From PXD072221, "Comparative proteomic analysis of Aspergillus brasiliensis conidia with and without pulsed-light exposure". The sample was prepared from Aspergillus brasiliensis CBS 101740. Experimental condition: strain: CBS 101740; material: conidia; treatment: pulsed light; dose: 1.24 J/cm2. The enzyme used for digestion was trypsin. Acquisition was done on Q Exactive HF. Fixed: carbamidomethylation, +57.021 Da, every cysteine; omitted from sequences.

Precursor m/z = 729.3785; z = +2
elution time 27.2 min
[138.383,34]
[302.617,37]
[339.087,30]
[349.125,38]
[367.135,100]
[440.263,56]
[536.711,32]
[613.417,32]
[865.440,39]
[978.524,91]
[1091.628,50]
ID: NDHILVNPDAPPR [highly likely, 90%]
Modified residues: none; Precursor mass error: +0.1 ppm; Explained intensity: 69%; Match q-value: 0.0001; Source protein: PH domain-containing protein (ASPBRDRAFT_114250, A0A1L9V1A6); Protein's organism: Aspergillus brasiliensis; Neutral mass: 1456.742 Da
Matched peaks: 349.13 is b3-H2O; 367.14 is b3; 440.26 is y4; 865.44 is y8; 978.52 is y9; 1091.63 is y10